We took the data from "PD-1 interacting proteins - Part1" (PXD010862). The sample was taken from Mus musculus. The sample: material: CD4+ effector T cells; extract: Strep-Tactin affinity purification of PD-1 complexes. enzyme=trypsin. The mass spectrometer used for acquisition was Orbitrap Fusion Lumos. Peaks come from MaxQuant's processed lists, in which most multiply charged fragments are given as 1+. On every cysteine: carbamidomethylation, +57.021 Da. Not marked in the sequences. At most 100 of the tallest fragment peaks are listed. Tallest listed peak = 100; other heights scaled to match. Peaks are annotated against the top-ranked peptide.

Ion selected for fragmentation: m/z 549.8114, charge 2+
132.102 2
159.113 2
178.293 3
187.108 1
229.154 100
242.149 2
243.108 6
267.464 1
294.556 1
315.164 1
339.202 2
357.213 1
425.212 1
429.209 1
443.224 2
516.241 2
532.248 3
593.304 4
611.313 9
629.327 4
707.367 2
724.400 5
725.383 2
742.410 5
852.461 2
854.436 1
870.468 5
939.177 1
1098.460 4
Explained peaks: y(1) (132.102), y(2)-H2O (242.149), b(3) (315.164), y(3)-H2O (339.202), y(3) (357.213), b(7)-H2O (611.313), b(7) (629.327), b(8)-H2O (724.400), b(8)-NH3 (725.383), b(8) (742.410)
Hits:
* NVTASGVIPQI, leaning, 75%
* NVTASGVIQPI, doubtful, 10%